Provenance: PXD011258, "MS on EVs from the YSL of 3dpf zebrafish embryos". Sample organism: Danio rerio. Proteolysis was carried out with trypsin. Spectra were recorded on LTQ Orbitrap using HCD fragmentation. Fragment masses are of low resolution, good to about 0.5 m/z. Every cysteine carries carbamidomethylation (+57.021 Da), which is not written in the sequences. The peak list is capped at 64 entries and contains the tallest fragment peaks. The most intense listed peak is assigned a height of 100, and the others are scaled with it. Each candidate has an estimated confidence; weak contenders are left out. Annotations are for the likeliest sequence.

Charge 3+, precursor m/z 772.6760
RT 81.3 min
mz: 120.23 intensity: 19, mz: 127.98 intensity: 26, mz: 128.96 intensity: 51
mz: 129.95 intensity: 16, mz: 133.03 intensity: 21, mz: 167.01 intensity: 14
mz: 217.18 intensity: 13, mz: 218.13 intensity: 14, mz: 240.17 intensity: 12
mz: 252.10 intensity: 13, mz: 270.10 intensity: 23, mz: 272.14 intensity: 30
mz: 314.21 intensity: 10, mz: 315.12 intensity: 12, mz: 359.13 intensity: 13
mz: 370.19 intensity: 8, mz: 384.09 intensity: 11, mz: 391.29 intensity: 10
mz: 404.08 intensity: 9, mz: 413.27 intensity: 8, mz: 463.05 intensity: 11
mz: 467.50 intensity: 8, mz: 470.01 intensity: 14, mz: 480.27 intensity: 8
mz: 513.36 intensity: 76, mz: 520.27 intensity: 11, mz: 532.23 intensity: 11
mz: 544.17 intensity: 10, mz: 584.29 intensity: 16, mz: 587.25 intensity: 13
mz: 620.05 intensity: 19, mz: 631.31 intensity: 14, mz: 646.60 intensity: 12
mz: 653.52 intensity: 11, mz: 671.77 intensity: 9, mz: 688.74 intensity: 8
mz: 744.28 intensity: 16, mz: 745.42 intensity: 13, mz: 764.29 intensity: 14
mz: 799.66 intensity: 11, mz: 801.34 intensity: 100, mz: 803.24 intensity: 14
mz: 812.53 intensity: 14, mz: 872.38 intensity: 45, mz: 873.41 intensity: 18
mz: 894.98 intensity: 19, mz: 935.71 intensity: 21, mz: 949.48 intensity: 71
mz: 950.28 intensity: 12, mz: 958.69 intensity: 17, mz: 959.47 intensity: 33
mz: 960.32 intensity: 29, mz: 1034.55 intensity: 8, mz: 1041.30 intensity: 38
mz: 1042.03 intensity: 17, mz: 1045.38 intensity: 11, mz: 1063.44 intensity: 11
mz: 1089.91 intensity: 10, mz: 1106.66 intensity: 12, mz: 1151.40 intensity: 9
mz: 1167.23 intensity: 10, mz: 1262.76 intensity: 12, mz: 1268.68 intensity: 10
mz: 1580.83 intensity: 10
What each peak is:
- 272.14: y2 +PR
- 359.13: y3 +S
- 513.36: y5 +PG
- 584.29: y6 +A
- 744.28: y7 +C
- 801.34: y8 +G
- 872.38: y9 +A
- 959.47: y10 +S
- 480.27: y10 2+
- 270.10: b2 +[+42.0106]-IN
- 384.09: b3 +N
- 544.17: b4 +C
- 1063.44: b8
- 532.23: b8 2+
- 252.10: b2-H2O
- 1045.38: b8-H2O
- 873.41: y9 iso1
Leading candidate: [+42.0106]-INNCKFDEFFSAGCAPGSPR (fairly confident, 85%) or another sequence or form (doubtful, 15%)
Modified residues: acetylation on the N-terminus
Chemical formula: C100H146N28O32S2
Precursor error: -1.6 ppm
Share of listed intensity explained: 38%
Organism: Bos taurus